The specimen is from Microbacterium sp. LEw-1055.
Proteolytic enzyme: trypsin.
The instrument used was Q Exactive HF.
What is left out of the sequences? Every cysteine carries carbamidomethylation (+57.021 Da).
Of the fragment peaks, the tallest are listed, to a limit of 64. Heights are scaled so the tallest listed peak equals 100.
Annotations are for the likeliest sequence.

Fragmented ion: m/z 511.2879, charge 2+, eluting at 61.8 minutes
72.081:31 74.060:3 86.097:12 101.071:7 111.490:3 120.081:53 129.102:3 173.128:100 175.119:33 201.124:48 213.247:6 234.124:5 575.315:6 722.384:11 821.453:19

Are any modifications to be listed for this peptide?
No.

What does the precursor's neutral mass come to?
Take the m/z, subtract 1.00728, multiply what remains by 2, and you get 1020.561 Da.

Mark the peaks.
y1 +R at 175.119; y5 at 575.315; y6 +F at 722.384; y7 +V at 821.453; b2 +TV at 201.124; a1 at 74.060; a2 at 173.128; imm V at 72.081; imm L/I at 86.097; imm F at 120.081

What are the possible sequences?
TVVFTLADR, probability 99%

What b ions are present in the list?
b2.

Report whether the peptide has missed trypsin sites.
None were missed.

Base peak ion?
Assignment for m/z 173.128: a2, i.e. the first 2 residues (TV), charge 1+, minus CO.